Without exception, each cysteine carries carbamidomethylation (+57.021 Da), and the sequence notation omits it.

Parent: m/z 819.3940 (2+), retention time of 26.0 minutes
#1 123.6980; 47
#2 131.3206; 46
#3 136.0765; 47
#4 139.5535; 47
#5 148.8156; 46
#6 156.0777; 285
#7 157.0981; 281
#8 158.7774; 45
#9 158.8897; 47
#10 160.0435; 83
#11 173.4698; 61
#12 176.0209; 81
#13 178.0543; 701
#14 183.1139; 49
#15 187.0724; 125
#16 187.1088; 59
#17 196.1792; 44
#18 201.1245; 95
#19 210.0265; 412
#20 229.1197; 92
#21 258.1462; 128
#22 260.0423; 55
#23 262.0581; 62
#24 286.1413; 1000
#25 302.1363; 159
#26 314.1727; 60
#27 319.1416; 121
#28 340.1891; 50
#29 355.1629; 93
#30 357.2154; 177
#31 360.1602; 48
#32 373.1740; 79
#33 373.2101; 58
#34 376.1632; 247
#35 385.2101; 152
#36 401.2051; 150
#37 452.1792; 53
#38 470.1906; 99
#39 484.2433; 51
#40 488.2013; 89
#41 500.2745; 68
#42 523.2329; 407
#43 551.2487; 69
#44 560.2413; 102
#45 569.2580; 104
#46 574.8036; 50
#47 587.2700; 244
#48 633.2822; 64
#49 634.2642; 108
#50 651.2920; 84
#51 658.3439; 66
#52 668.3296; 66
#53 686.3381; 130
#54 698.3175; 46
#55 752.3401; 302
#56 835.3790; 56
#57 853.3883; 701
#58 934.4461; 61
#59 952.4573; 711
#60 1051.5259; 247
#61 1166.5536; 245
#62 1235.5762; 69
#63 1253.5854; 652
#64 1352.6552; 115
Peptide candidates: {"VGEVSDVVTTQFGYH": "99%"}
Modified residues: none
Calculated monoisotopic mass: 1636.7733 Da
Cleavages seen: 13 of 14
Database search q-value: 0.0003
Measured neutral mass: 1636.773 Da
Peptide ends: one end was not made by the enzyme
Marked peaks: 156.0777 y1, 319.1416 y2, 376.1632 y3, 523.2329 y4, 651.2920 y5, 752.3401 y6, 853.3883 y7, 952.4573 y8, 1051.5259 y9, 1166.5536 y10, 1253.5854 y11, 1352.6552 y12, 157.0981 b2, 286.1413 b3, 385.2101 b4, 587.2700 b6, 686.3381 b7, 634.2642 y5-17, 835.3790 y7-18, 934.4461 y8-18, 1235.5762 y11-18, 569.2580 b6-18, 668.3296 b7-18, 258.1462 a3, 357.2154 a4, 658.3439 a7, 183.1139 int VT-18, 187.0724 int GE, 187.1088 int VS, 201.1245 int VT, 229.1197 int EV, 302.1363 int VSD, 314.1727 int DVV, 373.1740 int GEVS, 401.2051 int VSDV, 136.0765 Imm-Y

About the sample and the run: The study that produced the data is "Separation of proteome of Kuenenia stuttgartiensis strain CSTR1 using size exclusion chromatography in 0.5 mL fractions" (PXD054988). The sample material stems from Candidatus Kuenenia stuttgartensis. Sample details: run type: fraction series; strain: CSTR1; material: cell extract; extract: size exclusion fraction F17 (0.5 mL); fraction: F17. Enzymatic digestion was performed using trypsin. Data were collected with HCD fragmentation on Orbitrap Fusion.